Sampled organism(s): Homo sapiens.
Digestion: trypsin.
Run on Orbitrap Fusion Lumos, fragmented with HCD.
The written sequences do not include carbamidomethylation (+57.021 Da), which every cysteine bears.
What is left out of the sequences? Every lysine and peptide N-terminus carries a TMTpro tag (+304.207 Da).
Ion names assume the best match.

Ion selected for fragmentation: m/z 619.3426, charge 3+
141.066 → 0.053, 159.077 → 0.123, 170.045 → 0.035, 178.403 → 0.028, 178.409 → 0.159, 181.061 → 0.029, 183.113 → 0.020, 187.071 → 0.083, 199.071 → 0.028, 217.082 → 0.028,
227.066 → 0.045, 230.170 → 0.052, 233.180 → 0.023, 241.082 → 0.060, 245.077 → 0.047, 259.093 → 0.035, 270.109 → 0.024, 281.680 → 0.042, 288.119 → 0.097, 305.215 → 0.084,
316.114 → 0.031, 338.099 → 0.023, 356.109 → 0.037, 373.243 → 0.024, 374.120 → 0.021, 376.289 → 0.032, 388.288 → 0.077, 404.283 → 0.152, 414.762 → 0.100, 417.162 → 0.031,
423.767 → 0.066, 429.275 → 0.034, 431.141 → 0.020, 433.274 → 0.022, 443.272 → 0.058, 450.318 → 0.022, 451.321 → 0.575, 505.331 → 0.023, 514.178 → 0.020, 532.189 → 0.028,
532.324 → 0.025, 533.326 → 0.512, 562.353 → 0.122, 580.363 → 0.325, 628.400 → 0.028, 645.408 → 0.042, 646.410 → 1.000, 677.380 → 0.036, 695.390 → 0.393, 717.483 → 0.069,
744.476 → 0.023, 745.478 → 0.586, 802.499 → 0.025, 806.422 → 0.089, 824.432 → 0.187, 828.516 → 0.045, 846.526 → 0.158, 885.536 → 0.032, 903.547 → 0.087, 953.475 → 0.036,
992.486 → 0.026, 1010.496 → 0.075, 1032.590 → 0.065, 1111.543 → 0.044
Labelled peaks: 451.32 y1 +K; 580.36 y2 +E; 695.39 y3 +D; 824.43 y4 +E; 953.48 y5 +E; 1010.50 y6 +G; 1111.54 y7 +T; 404.28 b1 +V; 533.33 b2 +E; 646.41 b3 +L; 745.48 b4 +V; 846.53 b5 +T; 903.55 b6 +G; 1032.59 b7 +E; 562.35 y2-H2O; 281.68 y2-H2O++; 677.38 y3-H2O; 806.42 y4-H2O; 992.49 y6-H2O; 628.40 b3-H2O; 828.52 b5-H2O; 885.54 b6-H2O; 376.29 a1; 505.33 a2; 717.48 a4; 141.07 internal TG-H2O; 159.08 internal TG; 187.07 internal GE; 217.08 internal ED-CO; 227.07 internal ED-H2O; 241.08 internal EE-H2O; 245.08 internal ED; 259.09 internal EE; 270.11 internal TGE-H2O; 288.12 internal TGE; 316.11 internal GEE; 356.11 internal EED-H2O; 374.12 internal EED; 417.16 internal TGEE; 431.14 internal GEED; 305.22 tag ion
Best hit: VELVTGEEDEK (0.99)
Formula: C68[13C]14H136N14[15N]4O29 | Theoretical neutral mass: 1855.0072 Da | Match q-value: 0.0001 | Protein match: E3 SUMO-protein ligase RanBP2 (RANBP2, P49792) | Organism: Homo sapiens | Measured neutral mass: 1855.006 Da